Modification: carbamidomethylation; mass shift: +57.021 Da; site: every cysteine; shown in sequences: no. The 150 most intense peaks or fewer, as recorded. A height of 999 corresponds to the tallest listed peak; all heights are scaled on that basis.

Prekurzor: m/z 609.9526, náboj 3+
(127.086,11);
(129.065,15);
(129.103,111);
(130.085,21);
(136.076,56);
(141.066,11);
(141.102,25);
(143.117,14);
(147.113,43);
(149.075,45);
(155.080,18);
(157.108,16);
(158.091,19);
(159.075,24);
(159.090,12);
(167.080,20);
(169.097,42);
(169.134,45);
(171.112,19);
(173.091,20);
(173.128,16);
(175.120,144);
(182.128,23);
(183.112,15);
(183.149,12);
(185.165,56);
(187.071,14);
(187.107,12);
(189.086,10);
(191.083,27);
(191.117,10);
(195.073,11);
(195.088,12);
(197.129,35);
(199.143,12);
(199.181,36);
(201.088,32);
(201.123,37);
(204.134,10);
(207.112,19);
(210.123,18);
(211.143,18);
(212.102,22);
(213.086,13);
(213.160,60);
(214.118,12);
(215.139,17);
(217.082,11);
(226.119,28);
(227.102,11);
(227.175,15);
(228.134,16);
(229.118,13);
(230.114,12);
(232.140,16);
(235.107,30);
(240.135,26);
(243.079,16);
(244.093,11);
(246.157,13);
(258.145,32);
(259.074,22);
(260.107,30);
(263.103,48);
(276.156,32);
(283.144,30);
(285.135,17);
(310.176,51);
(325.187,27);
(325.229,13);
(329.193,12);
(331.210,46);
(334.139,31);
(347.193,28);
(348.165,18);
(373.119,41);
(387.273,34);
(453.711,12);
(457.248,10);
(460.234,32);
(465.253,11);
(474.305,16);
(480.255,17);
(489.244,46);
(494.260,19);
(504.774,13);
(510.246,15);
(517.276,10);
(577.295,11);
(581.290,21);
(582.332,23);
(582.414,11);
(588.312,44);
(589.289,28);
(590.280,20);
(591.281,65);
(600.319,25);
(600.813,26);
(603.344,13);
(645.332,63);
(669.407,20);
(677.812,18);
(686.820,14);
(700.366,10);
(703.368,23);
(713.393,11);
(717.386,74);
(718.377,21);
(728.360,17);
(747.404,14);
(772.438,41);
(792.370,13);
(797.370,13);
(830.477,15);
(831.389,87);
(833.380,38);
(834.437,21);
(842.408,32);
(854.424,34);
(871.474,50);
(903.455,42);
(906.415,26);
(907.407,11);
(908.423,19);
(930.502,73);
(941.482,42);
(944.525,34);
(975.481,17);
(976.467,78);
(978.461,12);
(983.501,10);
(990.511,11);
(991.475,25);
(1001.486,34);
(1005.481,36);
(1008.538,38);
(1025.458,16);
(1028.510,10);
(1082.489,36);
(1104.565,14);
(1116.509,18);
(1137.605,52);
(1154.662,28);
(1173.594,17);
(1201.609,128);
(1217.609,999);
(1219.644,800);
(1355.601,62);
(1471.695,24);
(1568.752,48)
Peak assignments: 175.120 [y1+], 331.210 [y3+], 517.276 [y5+], 588.312 [y6+], 1001.486 [y9+], 1116.509 [y10+], 686.820 [y12++], 1471.695 [y13+], 1568.752 [y14+], 260.107 [b2+], 157.108 [y1-H2O+], 158.091 [y1-NH3+], 1355.601 [y12-NH3+], 677.812 [y12-H2O++], 243.079 [b2-NH3+]
Best match: MQPVQQDFHEAADGVR [90%]
PTMs: none
Molecular formula: C77H118N24O26S
Calculated mass: 1826.8370 Da
Matched intensity: 9%
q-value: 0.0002
Source protein: Phospholipase YtpA (ytpA, A0ABY3YV36)
Position in protein: 1-16
Organism: Streptomyces rimosus
Observed mass: 1826.836 Da
Order not shown by the fragments: M1-Q2, F8-E10, A12-D13, G14-V15

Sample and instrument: Sample from Streptomyces rimosus subsp. rimosus. The sample: material: cells. Protease: trypsin. Spectra were acquired on Q Exactive HF. Processing: isotope clusters collapsed and converted to charge 1; other peaks left as measured.